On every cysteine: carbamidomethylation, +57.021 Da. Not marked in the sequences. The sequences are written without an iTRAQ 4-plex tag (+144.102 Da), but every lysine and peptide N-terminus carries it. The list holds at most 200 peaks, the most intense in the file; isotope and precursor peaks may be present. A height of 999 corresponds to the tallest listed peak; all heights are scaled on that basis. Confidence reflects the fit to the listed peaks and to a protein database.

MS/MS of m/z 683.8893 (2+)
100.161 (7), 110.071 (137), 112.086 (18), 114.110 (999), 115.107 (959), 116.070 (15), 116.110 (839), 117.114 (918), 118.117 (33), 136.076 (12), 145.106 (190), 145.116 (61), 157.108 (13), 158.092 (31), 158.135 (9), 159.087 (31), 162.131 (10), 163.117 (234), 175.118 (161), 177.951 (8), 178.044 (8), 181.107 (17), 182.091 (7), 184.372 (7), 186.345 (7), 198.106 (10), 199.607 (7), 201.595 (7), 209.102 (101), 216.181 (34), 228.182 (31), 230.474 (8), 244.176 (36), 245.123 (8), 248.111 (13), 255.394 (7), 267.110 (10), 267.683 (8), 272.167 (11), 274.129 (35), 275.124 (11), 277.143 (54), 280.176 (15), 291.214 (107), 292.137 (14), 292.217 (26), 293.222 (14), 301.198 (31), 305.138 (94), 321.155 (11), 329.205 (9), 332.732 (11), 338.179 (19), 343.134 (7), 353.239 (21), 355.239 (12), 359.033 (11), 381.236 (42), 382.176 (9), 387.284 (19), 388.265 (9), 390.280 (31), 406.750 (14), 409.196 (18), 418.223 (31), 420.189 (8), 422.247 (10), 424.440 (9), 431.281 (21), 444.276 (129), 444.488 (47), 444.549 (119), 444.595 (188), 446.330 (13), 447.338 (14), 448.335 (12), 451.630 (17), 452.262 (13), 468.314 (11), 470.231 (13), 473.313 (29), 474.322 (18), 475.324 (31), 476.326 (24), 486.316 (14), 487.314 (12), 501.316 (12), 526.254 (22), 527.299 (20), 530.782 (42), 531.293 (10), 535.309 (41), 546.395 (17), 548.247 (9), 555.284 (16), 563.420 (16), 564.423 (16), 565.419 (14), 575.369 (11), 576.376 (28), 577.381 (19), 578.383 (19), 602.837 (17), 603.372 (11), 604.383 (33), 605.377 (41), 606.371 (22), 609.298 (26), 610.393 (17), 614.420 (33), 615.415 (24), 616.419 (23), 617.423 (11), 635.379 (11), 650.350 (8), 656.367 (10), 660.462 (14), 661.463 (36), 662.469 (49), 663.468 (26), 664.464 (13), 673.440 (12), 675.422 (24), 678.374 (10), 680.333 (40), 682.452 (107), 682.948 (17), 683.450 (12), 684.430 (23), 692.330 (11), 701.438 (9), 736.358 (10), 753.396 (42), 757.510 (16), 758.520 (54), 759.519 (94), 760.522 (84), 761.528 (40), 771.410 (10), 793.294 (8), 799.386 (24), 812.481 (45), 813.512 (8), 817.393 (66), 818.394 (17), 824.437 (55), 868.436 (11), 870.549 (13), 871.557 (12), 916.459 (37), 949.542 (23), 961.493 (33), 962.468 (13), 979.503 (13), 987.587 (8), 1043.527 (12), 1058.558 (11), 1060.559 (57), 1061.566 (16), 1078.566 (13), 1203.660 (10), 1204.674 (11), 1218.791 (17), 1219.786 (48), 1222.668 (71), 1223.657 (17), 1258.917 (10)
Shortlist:
1) CLHHEVKR [0.90]
Calculated monoisotopic mass: 1365.7543 Da | Error: +7.1 ppm | Bond coverage: 5 of 7 | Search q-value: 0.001 | Protein: Rab GTPase-binding effector protein 2 (RABEP2, Q9H5N1) | Protein positions: 372-379 | Species: Homo sapiens | Precursor neutral mass: 1365.764 Da | Order not fixed by the main ion series: E5-K7
Peak annotations:
110.071  immonium H
112.086  immonium R-NH3
114.110  tag reporter
115.107  tag reporter
116.110  tag reporter
117.114  tag reporter
118.117  tag reporter M+1
157.108  y1-H2O
158.092  y1-NH3
175.118  y1
277.143  a1
305.138  b1
329.205  y4-H2O++
406.750  y5++
418.223  b2
555.284  b3
675.422  y4
692.330  b4
812.481  y5
949.542  y6

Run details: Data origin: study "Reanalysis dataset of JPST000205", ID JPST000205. The sample under study is from Homo sapiens. iTRAQ 4-plex labelled peptides from HCT116 clones, SCX fractionation, reversed-phase LC-MS/MS on LTQ Orbitrap Velos with HCD (and CID) fragmentation. The sample: strain: HCT116; material: cells; health: colorectal cancer; itraq mix: metastatic clone (116, 117) vs non-metastatic parent clone (114, 115). Digestion protease: trypsin. Data acquired on LTQ Orbitrap Velos.